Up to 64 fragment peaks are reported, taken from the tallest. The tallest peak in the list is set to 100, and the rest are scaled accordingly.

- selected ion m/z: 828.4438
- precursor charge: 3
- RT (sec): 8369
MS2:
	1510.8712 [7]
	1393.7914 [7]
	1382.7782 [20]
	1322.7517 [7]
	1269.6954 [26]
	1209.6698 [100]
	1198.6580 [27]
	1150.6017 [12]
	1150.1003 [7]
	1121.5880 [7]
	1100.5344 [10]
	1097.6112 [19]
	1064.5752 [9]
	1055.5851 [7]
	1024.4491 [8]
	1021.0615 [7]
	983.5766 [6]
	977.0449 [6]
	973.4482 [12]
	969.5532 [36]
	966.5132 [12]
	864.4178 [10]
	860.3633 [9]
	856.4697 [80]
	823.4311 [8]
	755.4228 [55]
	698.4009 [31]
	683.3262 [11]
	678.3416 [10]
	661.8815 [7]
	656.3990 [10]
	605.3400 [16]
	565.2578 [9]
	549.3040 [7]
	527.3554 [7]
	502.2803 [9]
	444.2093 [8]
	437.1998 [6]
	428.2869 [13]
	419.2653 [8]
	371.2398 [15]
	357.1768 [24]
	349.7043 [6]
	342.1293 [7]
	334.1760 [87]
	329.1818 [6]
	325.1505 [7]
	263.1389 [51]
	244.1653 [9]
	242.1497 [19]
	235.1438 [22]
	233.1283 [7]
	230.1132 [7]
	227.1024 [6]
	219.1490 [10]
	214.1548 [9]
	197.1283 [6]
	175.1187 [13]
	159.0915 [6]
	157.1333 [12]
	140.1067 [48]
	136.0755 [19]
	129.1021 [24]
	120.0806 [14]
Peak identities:
- 175.1187: y1
- 371.2398: y3
- 502.2803: y4
- 698.4009: y6
- 349.7043: y6 2+
- 755.4228: y7
- 856.4697: y8
- 969.5532: y9
- 1097.6112: y10
- 549.3040: y10 2+
- 1198.6580: y11
- 1269.6954: y12
- 1382.7782: y13
- 1510.8712: y14
- 977.0449: y18 2+
- 1121.5880: y21 2+
- 1150.1003: y22 2+
- 242.1497: b2
- 357.1768: b3
- 444.2093: b4
- 860.3633: b8
- 973.4482: b9
- 157.1333: a1
- 214.1548: a2
- 329.1818: a3
- 197.1283: int PV
- 230.1132: int TQ
- 1150.6017: y22 2+ 13C
Assignment: K[Propionyl]GDSSAEELKLATQLTGPVMPVR [85%] or [Propionyl]-KGDSSAEELKLATQLTGPVMPVR [5%]
Mods: propionylation on K1 | Theoretical neutral mass: 2482.3101 Da | Error: -0.2 ppm | Bond coverage: 18 of 22 | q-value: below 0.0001 | Protein match: Large ribosomal subunit protein eL13 (RPL13, P26373) | Taxon: Homo sapiens | Precursor neutral mass: 2482.310 Da

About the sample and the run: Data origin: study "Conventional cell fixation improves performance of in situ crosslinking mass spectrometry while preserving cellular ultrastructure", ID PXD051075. Organisms in this study: Escherichia coli and Homo sapiens. Protein digestion was performed with trypsin. Setup: Orbitrap Eclipse, HCD.